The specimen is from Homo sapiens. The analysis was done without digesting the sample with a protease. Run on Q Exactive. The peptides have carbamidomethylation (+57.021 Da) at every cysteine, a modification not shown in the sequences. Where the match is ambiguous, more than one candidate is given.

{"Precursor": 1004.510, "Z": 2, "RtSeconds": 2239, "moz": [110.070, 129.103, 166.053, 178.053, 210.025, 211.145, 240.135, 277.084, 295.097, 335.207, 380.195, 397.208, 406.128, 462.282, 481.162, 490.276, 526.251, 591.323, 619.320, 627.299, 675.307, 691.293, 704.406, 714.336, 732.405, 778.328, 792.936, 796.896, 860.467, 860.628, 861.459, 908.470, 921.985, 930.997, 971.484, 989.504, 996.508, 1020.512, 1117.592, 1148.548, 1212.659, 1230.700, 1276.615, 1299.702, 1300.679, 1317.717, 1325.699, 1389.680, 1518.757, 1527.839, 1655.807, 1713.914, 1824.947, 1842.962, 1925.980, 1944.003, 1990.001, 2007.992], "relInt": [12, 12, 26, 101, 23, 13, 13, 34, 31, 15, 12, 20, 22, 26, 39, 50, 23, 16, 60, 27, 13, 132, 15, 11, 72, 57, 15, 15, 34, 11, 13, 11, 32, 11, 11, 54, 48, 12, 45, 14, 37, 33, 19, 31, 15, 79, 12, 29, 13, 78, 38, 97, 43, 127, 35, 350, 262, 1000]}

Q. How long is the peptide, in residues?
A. It contains 17 residues.

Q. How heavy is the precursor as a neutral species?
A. The value is 2007.005 Da, the product of (m/z − 1.00728) and 2.

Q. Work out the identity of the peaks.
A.
y1	166.053
y2	295.097
y4	481.162
y6	691.293
y7	778.328
y10	1148.548
y11	1276.615
y12	1389.680
y13	1518.757
y14	1655.807
b2	240.135
b4	490.276
b5	619.320
b6	732.405
b7	860.467
b8	989.504
b9	1117.592
b10	1230.700
b11	1317.717
b13	1527.839
b14++	792.936
b15	1713.914
b16	1842.962
b16++	921.985
y2-H2O	277.084
y3-H2O	406.128
y6-CH4SO	627.299
y7-CH4SO	714.336
y12-CH4SO	1325.699
b3-H2O	335.207
b8-H2O	971.484
b10-H2O	1212.659
b11-H2O	1299.702
b11-NH3	1300.679
b16-H2O	1824.947
a4	462.282
a5	591.323
a6	704.406
internal-PL	211.145
internal-LHE	380.195
internal-PLGE	397.208
internal-PLGEE	526.251
immonium H	110.070

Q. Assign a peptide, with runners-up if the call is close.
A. [Gln->pyro-Glu]-QKLHELQEKLSPLGEEM[Oxidation] (0.99)